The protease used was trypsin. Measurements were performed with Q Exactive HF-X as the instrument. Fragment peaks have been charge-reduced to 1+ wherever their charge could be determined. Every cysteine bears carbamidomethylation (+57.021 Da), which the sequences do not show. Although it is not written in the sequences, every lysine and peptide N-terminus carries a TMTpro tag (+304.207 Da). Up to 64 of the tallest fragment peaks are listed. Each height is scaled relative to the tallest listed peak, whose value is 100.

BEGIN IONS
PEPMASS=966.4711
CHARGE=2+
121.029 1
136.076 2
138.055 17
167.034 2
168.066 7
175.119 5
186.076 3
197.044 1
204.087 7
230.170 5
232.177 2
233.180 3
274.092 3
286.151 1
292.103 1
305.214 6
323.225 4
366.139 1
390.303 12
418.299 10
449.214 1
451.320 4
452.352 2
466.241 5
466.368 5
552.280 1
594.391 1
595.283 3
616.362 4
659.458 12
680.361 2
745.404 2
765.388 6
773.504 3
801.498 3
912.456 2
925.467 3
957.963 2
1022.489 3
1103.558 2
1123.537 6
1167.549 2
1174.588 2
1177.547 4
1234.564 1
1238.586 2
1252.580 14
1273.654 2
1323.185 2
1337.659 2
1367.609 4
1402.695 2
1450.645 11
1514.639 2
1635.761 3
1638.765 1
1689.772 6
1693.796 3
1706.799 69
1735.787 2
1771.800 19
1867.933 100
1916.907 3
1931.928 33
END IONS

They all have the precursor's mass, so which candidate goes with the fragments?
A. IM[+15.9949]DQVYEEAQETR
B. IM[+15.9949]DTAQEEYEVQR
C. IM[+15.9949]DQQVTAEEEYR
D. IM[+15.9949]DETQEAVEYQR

Option D. Number of matched b and y ions: 6 for A, 7 for B, 6 for C and 14 for D.

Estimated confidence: very high
Peak assignments: precursor at 1931.928 | y10 at 1252.580 | a1 at 390.303 | y12-CH4SO at 1450.645 | b1 at 418.299 | y9 at 1123.537 | tag ion at 305.214 | y6 at 765.388 | y3 at 466.241 | y1 at 175.119 | b3-CH4SO at 616.362 | y11 at 1367.609 | y4 at 595.283 | y8 at 1022.489 | b7 at 1167.549 | b10-CH4SO at 1402.695 | y12 at 1514.639 | b7-CH4SO at 1103.558 | b9 at 1337.659 | b8-CH4SO at 1174.588 | b8 at 1238.586 | b4-CH4SO at 745.404 | precursor-NH3++ at 957.963 | imm(Y) at 136.076 | b9-CH4SO at 1273.654 | b3 at 680.361 | y2-NH3 at 286.151 | y3-NH3 at 449.214 | y10-H2O at 1234.564